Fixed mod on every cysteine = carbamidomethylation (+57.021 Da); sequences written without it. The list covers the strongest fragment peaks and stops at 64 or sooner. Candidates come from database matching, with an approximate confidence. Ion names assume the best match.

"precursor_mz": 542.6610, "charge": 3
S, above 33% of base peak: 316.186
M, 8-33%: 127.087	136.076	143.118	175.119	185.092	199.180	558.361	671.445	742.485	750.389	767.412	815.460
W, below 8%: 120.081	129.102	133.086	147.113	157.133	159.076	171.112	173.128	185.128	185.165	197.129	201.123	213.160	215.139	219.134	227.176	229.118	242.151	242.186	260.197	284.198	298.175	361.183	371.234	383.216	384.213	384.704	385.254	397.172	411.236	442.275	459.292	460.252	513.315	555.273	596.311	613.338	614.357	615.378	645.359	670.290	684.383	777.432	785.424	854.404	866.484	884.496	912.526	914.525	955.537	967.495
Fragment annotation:
mz,ion
147.113,y1 +K
260.197,y2 +L
459.292,y4 +AQ
558.361,y5 +V
671.445,y6 +I
742.485,y7 +A
613.338,b5
684.383,b6 +A
785.424,b7 +T
884.496,b8 +V
955.537,b9 +A
129.102,y1-H2O
242.186,y2-H2O
371.234,y3-NH3
596.311,b5-NH3
767.412,b7-H2O
384.213,b7-H2O²⁺
384.704,b7-NH3²⁺
866.484,b8-H2O
284.198,VAI internal
Sequences that fit:
1) RGIDK(carb)ATVAIVAQLK, probability 0.85
2) another sequence or form, probability 0.15
Modifications: carbamylation on K5
Chemical formula: C71H128N22O21
Monoisotopic mass: 1624.9624 Da
Mass error: -0.8 ppm
Measured neutral mass: 1624.961 Da

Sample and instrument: The specimen is from Pseudomonas aeruginosa BWHPSA046. Sample details: strain: PAO1; material: total cell lysate; extract: streptavidin enrichment of desthiobiotin-clicked proteins. The peptides result from digestion with trypsin. The spectra were recorded on Q Exactive Plus. Charge deconvolution was applied to those fragments whose charge was readable.